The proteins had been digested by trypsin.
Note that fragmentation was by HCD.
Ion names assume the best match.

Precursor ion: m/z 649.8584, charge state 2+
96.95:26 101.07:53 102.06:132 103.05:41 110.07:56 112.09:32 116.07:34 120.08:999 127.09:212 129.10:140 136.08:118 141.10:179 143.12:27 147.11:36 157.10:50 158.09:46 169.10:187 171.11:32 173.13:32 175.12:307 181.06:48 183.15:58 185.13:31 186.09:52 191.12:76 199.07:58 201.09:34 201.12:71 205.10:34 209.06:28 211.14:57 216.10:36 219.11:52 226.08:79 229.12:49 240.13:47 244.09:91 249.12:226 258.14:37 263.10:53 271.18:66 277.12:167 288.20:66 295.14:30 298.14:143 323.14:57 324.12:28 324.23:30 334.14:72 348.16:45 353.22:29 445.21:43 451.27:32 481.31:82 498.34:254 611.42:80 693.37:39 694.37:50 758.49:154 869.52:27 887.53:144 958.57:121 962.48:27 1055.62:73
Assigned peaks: [(102.06, "a1"), (112.09, "imm R-17"), (120.08, "imm F"), (141.10, "int. PA-28"), (158.09, "y1-17"), (169.10, "int. PA"), (175.12, "y1"), (183.15, "int. IP-28"), (201.09, "int. AE"), (211.14, "int. IP"), (216.10, "a2"), (226.08, "b2-18"), (244.09, "b2"), (249.12, "int. EF-28"), (271.18, "y2-17"), (277.12, "int. EF"), (288.20, "y2"), (298.14, "int. PAE"), (323.14, "b3-18"), (324.12, "b3-17"), (324.23, "int. IPI"), (348.16, "int. AEF"), (481.31, "y4-17"), (498.34, "y4"), (611.42, "y5"), (758.49, "y6"), (869.52, "y7-18"), (887.53, "y7"), (958.57, "y8"), (1055.62, "y9")]
Top hit: ENPAEFIPILR
Estimated probability: 0.99
Other contenders: nothing close
PTMs: none
Formula: C60H95N15O17
Theoretical neutral mass: 1297.7030 Da
Mass error: -0.6 ppm
Matched intensity: 69%
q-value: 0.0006